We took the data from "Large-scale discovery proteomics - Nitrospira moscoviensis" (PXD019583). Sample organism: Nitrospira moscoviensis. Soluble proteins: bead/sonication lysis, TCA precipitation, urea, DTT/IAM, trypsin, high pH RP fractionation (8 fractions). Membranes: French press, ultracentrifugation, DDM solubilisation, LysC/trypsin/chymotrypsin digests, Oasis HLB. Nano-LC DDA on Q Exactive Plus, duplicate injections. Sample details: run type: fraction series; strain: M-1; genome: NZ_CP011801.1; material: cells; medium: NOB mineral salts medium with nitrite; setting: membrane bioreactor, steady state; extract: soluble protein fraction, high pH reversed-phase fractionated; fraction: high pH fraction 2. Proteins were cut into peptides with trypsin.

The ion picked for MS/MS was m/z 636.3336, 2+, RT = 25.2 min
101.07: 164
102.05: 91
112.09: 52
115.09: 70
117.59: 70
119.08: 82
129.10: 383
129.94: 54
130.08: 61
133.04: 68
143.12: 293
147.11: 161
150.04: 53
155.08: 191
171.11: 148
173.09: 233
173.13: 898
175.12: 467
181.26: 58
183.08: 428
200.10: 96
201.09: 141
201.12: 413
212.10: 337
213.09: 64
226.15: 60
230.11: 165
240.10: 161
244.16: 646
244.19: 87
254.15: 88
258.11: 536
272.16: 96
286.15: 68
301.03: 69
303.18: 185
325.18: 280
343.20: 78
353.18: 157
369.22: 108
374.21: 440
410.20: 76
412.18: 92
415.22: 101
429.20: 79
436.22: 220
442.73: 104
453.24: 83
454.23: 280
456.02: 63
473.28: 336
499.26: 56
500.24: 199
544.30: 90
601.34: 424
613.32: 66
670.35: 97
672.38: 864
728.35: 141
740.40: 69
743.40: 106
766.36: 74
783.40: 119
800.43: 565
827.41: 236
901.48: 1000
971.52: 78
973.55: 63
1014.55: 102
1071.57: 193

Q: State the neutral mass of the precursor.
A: Neutral mass = 2 × (m/z − 1.00728) = 1270.653 Da.

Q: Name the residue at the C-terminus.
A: Arginine (R).

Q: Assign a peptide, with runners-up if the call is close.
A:
- EAGLTQAQVAQR (99%)

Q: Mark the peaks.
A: 175.12: y1; 303.18: y2; 374.21: y3; 473.28: y4; 601.34: y5; 672.38: y6; 800.43: y7; 901.48: y8; 1014.55: y9; 201.09: b2; 258.11: b3; 286.15: y2-NH3; 783.40: y7-NH3; 442.73: y8-NH3^2+; 183.08: b2-H2O; 240.10: b3-H2O; 353.18: b4-H2O; 454.23: b5-H2O; 102.05: a1; 173.09: a2; 230.11: a3; 143.12: internal-GL-CO; 171.11: internal-GL; 200.10: internal-QA; 254.15: internal-GLT-H2O; 272.16: internal-GLT; 325.18: internal-LTQ-H2O; 343.20: internal-LTQ; 429.20: internal-TQAQ; 101.07: imm(Q); 112.09: imm(R-NH3)